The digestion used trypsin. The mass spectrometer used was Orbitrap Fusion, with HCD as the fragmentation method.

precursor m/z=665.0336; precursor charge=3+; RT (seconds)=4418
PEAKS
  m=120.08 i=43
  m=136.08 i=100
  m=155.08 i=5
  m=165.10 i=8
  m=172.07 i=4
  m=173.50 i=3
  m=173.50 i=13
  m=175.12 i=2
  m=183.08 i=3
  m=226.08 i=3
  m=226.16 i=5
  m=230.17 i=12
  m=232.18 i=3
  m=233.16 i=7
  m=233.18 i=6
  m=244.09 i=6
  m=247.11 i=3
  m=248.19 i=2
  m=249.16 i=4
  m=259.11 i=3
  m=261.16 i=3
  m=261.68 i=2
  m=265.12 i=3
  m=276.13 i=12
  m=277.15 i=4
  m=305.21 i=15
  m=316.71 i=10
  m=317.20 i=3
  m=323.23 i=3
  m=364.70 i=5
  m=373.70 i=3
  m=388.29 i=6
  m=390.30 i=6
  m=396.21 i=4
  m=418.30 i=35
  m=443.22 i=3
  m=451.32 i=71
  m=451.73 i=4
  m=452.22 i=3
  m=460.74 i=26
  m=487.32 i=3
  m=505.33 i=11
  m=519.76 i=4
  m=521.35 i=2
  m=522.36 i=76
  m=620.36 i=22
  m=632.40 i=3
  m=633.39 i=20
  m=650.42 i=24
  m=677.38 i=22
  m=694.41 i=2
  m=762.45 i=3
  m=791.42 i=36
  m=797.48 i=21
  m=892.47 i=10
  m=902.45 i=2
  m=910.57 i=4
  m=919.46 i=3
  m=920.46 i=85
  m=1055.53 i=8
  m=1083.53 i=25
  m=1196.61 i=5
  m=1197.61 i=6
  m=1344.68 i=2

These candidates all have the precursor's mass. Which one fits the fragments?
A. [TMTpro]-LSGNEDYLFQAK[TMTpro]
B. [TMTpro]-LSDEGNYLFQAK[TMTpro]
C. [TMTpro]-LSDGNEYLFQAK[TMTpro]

C

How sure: very strong, 99%
Ion assignments:
120.08	imm. F
136.08	imm. Y
172.07	int GN
226.08	int NE-H2O
226.16	y1(2+)
233.16	int LF-CO
244.09	int NE
249.16	int YL-CO
261.16	int LF
261.68	y2(2+)
276.13	int FQ
277.15	int YL
305.21	whole tag
317.20	y3-NH3(2+)
390.30	a1
418.30	b1
451.32	y1
487.32	b2-H2O
505.33	b2
522.36	y2
620.36	b3
632.40	y3-H2O
633.39	y3-NH3
650.42	y3
677.38	b4
791.42	b5
797.48	y4
892.47	a6
902.45	b6-H2O
910.57	y5
920.46	b6
1055.53	a7
1083.53	b7
1196.61	b8
1197.61	b8 isotope